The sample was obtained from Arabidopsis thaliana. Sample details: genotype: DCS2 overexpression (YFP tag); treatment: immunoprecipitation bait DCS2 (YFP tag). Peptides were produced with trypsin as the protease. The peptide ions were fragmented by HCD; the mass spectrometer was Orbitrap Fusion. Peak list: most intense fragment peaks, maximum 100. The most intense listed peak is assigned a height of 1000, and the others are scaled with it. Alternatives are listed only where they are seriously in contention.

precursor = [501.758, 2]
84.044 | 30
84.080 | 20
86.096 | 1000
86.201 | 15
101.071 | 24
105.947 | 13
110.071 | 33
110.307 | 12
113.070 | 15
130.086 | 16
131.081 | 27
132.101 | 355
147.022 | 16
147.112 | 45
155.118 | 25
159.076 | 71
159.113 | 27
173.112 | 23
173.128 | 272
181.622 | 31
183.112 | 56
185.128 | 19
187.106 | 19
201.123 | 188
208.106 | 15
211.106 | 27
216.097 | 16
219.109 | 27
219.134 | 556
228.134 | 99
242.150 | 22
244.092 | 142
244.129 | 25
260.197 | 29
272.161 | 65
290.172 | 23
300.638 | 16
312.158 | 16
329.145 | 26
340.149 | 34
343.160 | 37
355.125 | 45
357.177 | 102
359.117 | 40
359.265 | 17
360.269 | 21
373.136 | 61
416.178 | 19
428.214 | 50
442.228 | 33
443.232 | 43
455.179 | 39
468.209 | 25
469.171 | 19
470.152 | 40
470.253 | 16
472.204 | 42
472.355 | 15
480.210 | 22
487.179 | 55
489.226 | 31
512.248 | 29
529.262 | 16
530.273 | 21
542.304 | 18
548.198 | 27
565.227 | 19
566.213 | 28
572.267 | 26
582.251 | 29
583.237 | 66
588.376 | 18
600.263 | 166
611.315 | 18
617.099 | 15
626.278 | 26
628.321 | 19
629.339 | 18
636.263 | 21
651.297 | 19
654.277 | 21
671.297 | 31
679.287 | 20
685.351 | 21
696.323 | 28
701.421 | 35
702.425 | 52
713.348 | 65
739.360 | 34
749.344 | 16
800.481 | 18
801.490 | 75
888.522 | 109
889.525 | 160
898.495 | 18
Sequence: LNEDQLASL [99%]
Share of listed intensity explained: 63%
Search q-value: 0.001
Neutral mass: 1001.501 Da
Stretches of unproven order: L1-N2
Assigned peaks: 132.101 y1 +L; 219.134 y2 +S; 290.172 y3 +A; 228.134 b2 +LN; 357.177 b3 +E; 472.204 b4 +D; 600.263 b5 +Q; 713.348 b6 +L; 201.123 y2-H2O; 272.161 y3-H2O; 211.106 b2-NH3; 340.149 b3-NH3; 455.179 b4-NH3; 582.251 b5-H2O; 583.237 b5-NH3; 696.323 b6-NH3; 572.267 a5; 685.351 a6; 131.081 internal AS-CO; 159.076 internal AS; 185.128 internal LA; 216.097 internal NE-CO; 242.150 internal QL; 244.092 internal NE; 355.125 internal EDQ-H2O; 359.117 internal NED; 373.136 internal EDQ; 428.214 internal DQLA; 487.179 internal NEDQ; 84.044 imm. E-H2O; 86.096 imm. L/I; 101.071 imm. Q